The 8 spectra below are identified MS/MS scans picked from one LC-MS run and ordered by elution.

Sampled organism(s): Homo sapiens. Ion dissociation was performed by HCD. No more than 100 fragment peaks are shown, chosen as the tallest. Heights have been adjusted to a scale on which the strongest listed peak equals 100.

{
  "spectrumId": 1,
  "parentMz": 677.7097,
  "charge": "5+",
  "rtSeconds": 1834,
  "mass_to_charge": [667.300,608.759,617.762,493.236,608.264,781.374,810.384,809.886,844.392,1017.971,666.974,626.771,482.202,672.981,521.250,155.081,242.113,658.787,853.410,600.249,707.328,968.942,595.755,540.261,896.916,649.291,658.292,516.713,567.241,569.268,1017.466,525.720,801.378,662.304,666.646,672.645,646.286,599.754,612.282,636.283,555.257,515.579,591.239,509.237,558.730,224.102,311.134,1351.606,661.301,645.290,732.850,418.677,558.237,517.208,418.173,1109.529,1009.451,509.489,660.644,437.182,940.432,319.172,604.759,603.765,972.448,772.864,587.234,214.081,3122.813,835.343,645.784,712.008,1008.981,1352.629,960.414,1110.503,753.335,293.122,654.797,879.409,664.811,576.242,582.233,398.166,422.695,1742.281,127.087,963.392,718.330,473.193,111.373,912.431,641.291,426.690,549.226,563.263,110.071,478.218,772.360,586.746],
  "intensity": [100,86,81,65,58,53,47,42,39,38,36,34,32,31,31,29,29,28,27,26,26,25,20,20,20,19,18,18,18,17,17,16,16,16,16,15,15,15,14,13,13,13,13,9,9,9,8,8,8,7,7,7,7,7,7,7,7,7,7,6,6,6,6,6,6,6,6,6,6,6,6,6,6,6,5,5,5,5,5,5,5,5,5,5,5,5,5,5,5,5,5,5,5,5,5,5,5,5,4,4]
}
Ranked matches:
1) GSGTHSHGNQSTTVPGSSSGPLQNHQHVDSSSGR [almost certain]
Precursor error: -3.0 ppm; Neutral mass: 3383.512 Da; Order not fixed by the main ion series: G1-N9, S32-R34
Fragment assignments: 110.07 (imm. H) | 127.09 (internal PG-CO) | 155.08 (internal PG) | 224.10 (internal PGS-H2O) | 242.11 (internal PGS) | 319.17 (y3) | 418.17 (b9^2) | 418.68 (b9^2 13C) | 422.70 (y8^2) | 473.19 (b10-H2O^2) | 478.22 (y9-NH3^2) | 482.20 (b10^2) | 493.24 (y5) | 516.71 (b11-H2O^2) | 517.21 (b11-NH3^2) | 521.25 (y14^3) | 525.72 (b11^2) | 540.26 (y15^3) | 555.26 (y10^2) | 567.24 (b12-H2O^2) | 569.27 (y16^3) | 576.24 (b12^2) | 591.24 (y6-NH3) | 603.77 (y11-NH3^2) | 608.26 (y6) | 612.28 (y11^2) | 617.76 (b13-H2O^2) | 626.77 (b13^2) | 667.30 (b14-H2O^2) | 707.33 (y7) | 732.85 (y13^2) | 753.34 (b16^2) | 772.36 (y14-H2O^2) | 772.86 (y14-NH3^2) | 781.37 (y14^2) | 801.38 (y15-NH3^2) | 809.89 (y15^2) | 810.38 (y15^2 13C) | 835.34 (b9) | 844.39 (y8) | 853.41 (y16^2) | 896.92 (y17^2) | 940.43 (y18^2) | 960.41 (y19-NH3^2) | 963.39 (b10) | 968.94 (y19^2) | 972.45 (y9) | 1017.47 (b22^2) | 1017.97 (b22^2 13C) | 1109.53 (y10) | 1351.61 (b14) | 1352.63 (y27-NH3^2)

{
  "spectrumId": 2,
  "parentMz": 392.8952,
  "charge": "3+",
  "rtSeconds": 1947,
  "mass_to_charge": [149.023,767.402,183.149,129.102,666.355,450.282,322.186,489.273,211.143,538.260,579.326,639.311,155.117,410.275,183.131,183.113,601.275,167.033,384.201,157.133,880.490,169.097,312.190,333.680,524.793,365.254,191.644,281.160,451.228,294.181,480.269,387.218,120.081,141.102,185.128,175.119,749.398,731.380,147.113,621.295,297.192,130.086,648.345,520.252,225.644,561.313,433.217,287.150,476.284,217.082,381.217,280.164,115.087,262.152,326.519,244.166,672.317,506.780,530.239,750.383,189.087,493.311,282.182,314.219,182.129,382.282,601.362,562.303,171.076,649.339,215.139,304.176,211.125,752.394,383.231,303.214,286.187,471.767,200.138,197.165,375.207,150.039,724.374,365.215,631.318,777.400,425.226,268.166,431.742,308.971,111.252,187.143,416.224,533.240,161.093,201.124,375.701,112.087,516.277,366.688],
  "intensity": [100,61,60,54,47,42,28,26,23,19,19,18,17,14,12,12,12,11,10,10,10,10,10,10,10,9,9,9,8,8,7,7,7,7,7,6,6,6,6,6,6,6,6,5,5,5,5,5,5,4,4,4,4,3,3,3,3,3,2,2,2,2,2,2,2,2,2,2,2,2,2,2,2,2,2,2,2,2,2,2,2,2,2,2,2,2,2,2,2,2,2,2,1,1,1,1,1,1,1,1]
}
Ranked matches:
1) KAPITSEFRK [almost certain]
Precursor error: -2.1 ppm; Neutral mass: 1175.664 Da; Order not fixed by the main ion series: none
Fragment assignments: 112.09 (imm. R-NH3) | 120.08 (imm. F) | 129.10 (y1-H2O) | 130.09 (y1-NH3) | 147.11 (y1) | 182.13 (b2-H2O) | 183.11 (b2-NH3) | 200.14 (b2) | 225.64 (y3^2) | 280.16 (b3-NH3) | 281.16 (y4-H2O^2) | 282.18 (internal API) | 286.19 (y2-NH3) | 294.18 (internal PIT-H2O) | 297.19 (b3) | 303.21 (y2) | 312.19 (internal PIT) | 326.52 (y8^3) | 333.68 (y5^2) | 382.28 (a4) | 383.23 (internal APIT) | 384.20 (y6^2) | 387.22 (precursor-NH3^3) | 410.28 (b4) | 431.74 (y7-H2O^2) | 433.22 (internal EFR) | 450.28 (y3) | 480.27 (y8-H2O^2) | 489.27 (y8^2) | 493.31 (b5-H2O) | 506.78 (b9-H2O^2) | 516.28 (y9-NH3^2) | 520.25 (internal SEFR) | 524.79 (y9^2) | 561.31 (y4-H2O) | 562.30 (y4-NH3) | 579.33 (y4) | 648.35 (y5-H2O) | 666.36 (y5) | 749.40 (y6-H2O) | 750.38 (y6-NH3) | 767.40 (y6) | 880.49 (y7)

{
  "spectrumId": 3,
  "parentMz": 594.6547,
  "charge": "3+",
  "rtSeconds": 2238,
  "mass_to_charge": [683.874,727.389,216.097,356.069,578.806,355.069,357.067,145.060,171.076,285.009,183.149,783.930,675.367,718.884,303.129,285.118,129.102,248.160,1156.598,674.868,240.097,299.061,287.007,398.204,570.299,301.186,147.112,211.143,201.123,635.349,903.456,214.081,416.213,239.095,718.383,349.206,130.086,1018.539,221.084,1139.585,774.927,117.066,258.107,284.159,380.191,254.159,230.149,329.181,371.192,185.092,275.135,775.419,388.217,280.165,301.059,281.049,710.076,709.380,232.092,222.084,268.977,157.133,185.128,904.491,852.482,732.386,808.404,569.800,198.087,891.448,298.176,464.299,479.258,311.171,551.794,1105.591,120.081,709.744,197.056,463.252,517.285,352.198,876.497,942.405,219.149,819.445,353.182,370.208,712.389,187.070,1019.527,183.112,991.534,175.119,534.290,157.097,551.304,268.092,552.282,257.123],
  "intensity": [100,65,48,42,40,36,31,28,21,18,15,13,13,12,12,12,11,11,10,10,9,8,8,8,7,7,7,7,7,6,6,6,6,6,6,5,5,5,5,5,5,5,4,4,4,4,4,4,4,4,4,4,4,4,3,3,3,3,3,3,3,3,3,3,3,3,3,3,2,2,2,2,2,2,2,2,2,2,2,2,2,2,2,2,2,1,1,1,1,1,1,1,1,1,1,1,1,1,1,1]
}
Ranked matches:
1) SGALSPLPRPNGTANTTK [almost certain]
Precursor error: -0.5 ppm; Neutral mass: 1780.942 Da; Order not fixed by the main ion series: S1-G2, P6-L7, P8-R9, P10-T13
Fragment assignments: 117.07 (a2) | 129.10 (y1-H2O) | 130.09 (y1-NH3) | 145.06 (b2) | 147.11 (y1) | 157.10 (internal SP-CO) | 157.13 (internal AL-CO) | 183.11 (internal LS-H2O) | 183.15 (internal PL-CO) | 185.09 (internal SP) | 185.13 (internal AL) | 198.09 (b3-H2O) | 201.12 (internal LS) | 211.14 (internal PL) | 216.10 (b3) | 230.15 (y2-H2O) | 248.16 (y2) | 254.16 (internal PR) | 280.17 (internal LSP-H2O) | 298.18 (internal LSP) | 301.19 (a4) | 311.17 (b4-H2O) | 329.18 (b4) | 349.21 (y3) | 388.22 (a5) | 398.20 (b5-H2O) | 416.21 (b5) | 463.25 (y4) | 464.30 (internal PLPR) | 534.29 (y5) | 569.80 (y11-H2O^2) | 578.81 (y11^2) | 674.87 (y13-H2O^2) | 675.37 (y13-NH3^2) | 683.87 (y13^2) | 718.38 (y14-H2O^2) | 718.88 (y14-NH3^2) | 727.39 (y14^2) | 774.93 (y15-H2O^2) | 775.42 (y15-NH3^2) | 783.93 (y15^2) | 819.45 (y16^2) | 903.46 (y9) | 1139.59 (y11-NH3) | 1156.60 (y11)

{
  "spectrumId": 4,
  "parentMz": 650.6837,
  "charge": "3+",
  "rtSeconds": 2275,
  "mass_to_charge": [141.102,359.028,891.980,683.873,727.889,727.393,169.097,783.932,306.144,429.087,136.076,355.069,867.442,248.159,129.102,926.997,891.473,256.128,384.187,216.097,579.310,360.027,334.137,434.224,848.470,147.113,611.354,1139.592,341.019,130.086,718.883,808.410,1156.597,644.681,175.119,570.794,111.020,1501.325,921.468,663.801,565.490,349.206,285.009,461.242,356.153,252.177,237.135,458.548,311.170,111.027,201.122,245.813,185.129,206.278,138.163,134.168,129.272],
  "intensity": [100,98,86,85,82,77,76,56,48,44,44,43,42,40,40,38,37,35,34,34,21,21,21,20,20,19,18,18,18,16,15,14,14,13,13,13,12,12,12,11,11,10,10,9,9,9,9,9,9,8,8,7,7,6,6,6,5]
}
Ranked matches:
1) PASGALSPLPRPNGTANTTK [almost certain]
Precursor error: -1.9 ppm; Neutral mass: 1949.029 Da; Order not fixed by the main ion series: G4-A5, P8-L9, P10-N17
Fragment assignments: 129.10 (y1-H2O) | 130.09 (y1-NH3) | 141.10 (a2) | 147.11 (y1) | 169.10 (b2) | 185.13 (internal AL) | 201.12 (internal LS) | 216.10 (internal NT) | 248.16 (y2) | 256.13 (b3) | 349.21 (y3) | 384.19 (b5) | 644.68 (precursor-H2O^3) | 683.87 (y13^2) | 718.88 (y14-NH3^2) | 727.39 (y14^2) | 727.89 (y14^2 13C) | 783.93 (y15^2) | 891.47 (y18^2) | 927.00 (y19^2) | 1139.59 (y11-NH3) | 1156.60 (y11)

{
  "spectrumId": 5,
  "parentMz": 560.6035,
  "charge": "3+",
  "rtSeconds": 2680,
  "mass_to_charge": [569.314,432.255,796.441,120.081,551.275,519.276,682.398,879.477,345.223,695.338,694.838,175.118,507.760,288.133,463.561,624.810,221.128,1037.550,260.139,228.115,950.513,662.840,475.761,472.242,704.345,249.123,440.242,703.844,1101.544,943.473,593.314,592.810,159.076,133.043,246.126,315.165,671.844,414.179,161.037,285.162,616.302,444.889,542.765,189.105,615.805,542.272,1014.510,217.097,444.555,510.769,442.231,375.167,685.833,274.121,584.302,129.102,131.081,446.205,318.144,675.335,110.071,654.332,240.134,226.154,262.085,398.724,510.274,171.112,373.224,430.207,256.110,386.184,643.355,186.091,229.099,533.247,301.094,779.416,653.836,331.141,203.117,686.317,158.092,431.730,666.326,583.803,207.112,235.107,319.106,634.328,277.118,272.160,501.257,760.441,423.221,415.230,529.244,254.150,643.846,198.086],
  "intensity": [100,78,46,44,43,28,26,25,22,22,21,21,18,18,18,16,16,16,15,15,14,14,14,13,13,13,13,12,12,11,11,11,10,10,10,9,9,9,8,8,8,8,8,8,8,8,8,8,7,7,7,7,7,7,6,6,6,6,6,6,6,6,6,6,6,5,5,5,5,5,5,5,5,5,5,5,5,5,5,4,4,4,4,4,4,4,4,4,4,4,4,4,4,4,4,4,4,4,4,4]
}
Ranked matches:
1) C[Carbamidomethyl]IGTFSAM[Oxidation]NLHSGLR [almost certain]
Precursor error: -1.9 ppm; Neutral mass: 1678.789 Da; Order not fixed by the main ion series: C1-I2, G13-L14
Fragment assignments: 110.07 (imm. H) | 120.08 (imm. F) | 131.08 (internal GT-CO) | 133.04 (a1) | 158.09 (y1-NH3) | 159.08 (internal GT) | 171.11 (internal IG) | 175.12 (y1) | 207.11 (internal FS-CO) | 217.10 (internal FS-H2O) | 221.13 (internal TF-CO) | 235.11 (internal FS) | 246.13 (a2) | 249.12 (internal TF) | 254.15 (internal IGT-H2O) | 256.11 (b2-H2O) | 262.09 (internal M[Oxidation]N) | 272.16 (internal IGT) | 274.12 (b2) | 285.16 (y5^2) | 331.14 (b3) | 345.22 (y3) | 375.17 (internal M[Oxidation]NL) | 398.72 (y7^2) | 414.18 (b4-H2O) | 415.23 (y4-NH3) | 432.26 (y4) | 440.24 (y8-CH4SO^2) | 446.21 (internal AM[Oxidation]NL) | 472.24 (y8^2) | 475.76 (y9-CH4SO^2) | 507.76 (y9^2) | 519.28 (y10-CH4SO^2) | 542.27 (y10-H2O^2) | 542.77 (y10-NH3^2) | 551.28 (y10^2) | 569.31 (y5) | 592.81 (y11-CH4SO^2) | 593.31 (y11-CH4SO^2 13C) | 615.81 (y11-H2O^2) | 616.30 (y11-NH3^2) | 624.81 (y11^2) | 666.33 (y12-H2O^2) | 671.84 (y13-CH4SO^2) | 675.34 (y12^2) | 682.40 (y6) | 694.84 (y13-H2O^2) | 695.34 (y13-H2O^2 13C) | 703.84 (y13^2) | 704.35 (y13^2 13C) | 779.42 (y7-NH3) | 796.44 (y7) | 879.48 (y8-CH4SO) | 943.47 (y8) | 950.51 (y9-CH4SO) | 1014.51 (y9) | 1037.55 (y10-CH4SO) | 1101.54 (y10)

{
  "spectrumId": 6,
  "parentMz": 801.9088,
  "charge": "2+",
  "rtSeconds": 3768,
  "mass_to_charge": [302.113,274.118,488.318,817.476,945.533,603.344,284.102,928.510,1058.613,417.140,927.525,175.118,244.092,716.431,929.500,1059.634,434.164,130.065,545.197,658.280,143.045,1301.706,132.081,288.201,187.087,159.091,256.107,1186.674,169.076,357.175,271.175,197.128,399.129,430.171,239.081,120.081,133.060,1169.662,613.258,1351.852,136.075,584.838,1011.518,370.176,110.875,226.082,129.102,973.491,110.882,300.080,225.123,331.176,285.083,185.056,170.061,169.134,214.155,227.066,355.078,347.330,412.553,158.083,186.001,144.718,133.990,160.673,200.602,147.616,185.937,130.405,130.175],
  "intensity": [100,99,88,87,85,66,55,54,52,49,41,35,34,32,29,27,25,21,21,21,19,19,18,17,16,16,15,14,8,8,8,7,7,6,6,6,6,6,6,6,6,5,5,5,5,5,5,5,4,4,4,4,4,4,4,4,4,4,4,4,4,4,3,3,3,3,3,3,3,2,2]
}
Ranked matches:
1) DWDQIQTIDSLLR [almost certain]
Precursor error: -1.2 ppm; Neutral mass: 1601.803 Da; Order not fixed by the main ion series: D1-W2, S10-L11
Fragment assignments: 159.09 (imm. W) | 175.12 (y1) | 244.09 (internal DQ) | 271.18 (y2-NH3) | 274.12 (a2) | 284.10 (b2-H2O) | 288.20 (y2) | 302.11 (b2) | 357.18 (internal DQI) | 399.13 (b3-H2O) | 417.14 (b3) | 430.17 (internal WDQ) | 488.32 (y4) | 545.20 (b4) | 584.84 (y10-H2O^2) | 603.34 (y5) | 658.28 (b5) | 716.43 (y6) | 817.48 (y7) | 927.53 (y8-H2O) | 928.51 (y8-NH3) | 945.53 (y8) | 1058.61 (y9) | 1186.67 (y10) | 1301.71 (y11)

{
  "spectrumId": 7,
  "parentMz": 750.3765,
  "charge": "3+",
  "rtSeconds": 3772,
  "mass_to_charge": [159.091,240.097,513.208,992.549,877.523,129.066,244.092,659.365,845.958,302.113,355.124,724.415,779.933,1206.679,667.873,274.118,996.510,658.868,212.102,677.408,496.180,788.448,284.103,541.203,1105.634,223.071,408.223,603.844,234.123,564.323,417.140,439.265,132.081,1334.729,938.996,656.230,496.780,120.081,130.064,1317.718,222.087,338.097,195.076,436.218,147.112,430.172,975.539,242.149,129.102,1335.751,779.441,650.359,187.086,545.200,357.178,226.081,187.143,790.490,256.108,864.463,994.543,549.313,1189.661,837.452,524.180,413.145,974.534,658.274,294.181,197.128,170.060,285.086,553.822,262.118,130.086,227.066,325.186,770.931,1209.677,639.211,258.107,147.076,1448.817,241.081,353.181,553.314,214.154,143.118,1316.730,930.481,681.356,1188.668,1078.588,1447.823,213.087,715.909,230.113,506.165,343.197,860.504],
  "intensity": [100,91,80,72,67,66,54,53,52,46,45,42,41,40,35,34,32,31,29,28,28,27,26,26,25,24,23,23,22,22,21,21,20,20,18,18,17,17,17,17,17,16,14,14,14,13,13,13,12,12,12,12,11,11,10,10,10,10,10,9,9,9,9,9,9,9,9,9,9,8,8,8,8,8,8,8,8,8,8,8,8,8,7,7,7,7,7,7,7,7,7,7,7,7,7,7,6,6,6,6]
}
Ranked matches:
1) EQDWDQIQTIDSLLRKGGF [almost certain]
Precursor error: -2.1 ppm; Neutral mass: 2248.108 Da; Order not fixed by the main ion series: E1-Q2, K16-F19
Fragment assignments: 120.08 (imm. F) | 159.09 (imm. W) | 214.15 (internal QI-CO) | 230.11 (a2) | 240.10 (b2-H2O) | 241.08 (b2-NH3) | 242.15 (internal QI) | 244.09 (internal QD) | 258.11 (b2) | 262.12 (y3-H2O) | 274.12 (internal DW-CO) | 302.11 (internal DW) | 325.19 (internal IQT-H2O) | 343.20 (internal IQT) | 355.12 (b3-H2O) | 357.18 (internal DQI) | 408.22 (y4) | 417.14 (internal DWD) | 430.17 (internal QDW) | 439.27 (y8^2) | 496.78 (y9^2) | 541.20 (b4-H2O) | 545.20 (internal QDWD) | 564.32 (y5) | 603.84 (y11^2) | 656.23 (b5-H2O) | 658.87 (y12-H2O^2) | 659.37 (y12-NH3^2) | 667.87 (y12^2) | 677.41 (y6) | 715.91 (y13-NH3^2) | 724.42 (y13^2) | 779.44 (y14-H2O^2) | 779.93 (y14-NH3^2) | 788.45 (y14^2) | 790.49 (y7) | 837.45 (y15-NH3^2) | 845.96 (y15^2) | 860.50 (y8-NH3) | 877.52 (y8) | 930.48 (y16-NH3^2) | 939.00 (y16^2) | 974.53 (y9-H2O) | 992.55 (y9) | 996.51 (y17^2) | 1105.63 (y10) | 1188.67 (y11-H2O) | 1189.66 (y11-NH3) | 1206.68 (y11) | 1316.73 (y12-H2O) | 1317.72 (y12-NH3) | 1334.73 (y12) | 1447.82 (y13) | 1448.82 (y13 13C)

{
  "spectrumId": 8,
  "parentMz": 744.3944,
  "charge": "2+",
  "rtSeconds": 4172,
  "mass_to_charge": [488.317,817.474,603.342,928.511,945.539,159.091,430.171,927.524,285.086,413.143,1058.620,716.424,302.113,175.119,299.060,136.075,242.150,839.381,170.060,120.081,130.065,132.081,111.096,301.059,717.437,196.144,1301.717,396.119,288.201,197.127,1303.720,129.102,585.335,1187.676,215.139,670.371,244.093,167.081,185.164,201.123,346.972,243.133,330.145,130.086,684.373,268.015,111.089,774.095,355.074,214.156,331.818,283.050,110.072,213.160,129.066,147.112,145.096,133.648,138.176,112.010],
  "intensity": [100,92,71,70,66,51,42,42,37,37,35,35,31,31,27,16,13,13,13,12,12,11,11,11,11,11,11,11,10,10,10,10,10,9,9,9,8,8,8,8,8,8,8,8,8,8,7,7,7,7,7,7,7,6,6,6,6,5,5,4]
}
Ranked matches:
1) WDQIQTIDSLLR [almost certain]
Precursor error: -2.5 ppm; Neutral mass: 1486.774 Da; Order not fixed by the main ion series: S9-L10
Fragment assignments: 159.09 (imm. W) | 175.12 (y1) | 197.13 (internal TI-H2O) | 201.12 (internal SL) | 214.16 (internal QI-CO) | 215.14 (internal TI) | 242.15 (internal QI) | 244.09 (internal DQ) | 288.20 (y2) | 302.11 (b2) | 413.14 (b3-NH3) | 430.17 (b3) | 488.32 (y4) | 585.34 (y5-H2O) | 603.34 (y5) | 716.42 (y6) | 817.47 (y7) | 927.52 (y8-H2O) | 928.51 (y8-NH3) | 945.54 (y8) | 1058.62 (y9) | 1301.72 (y11)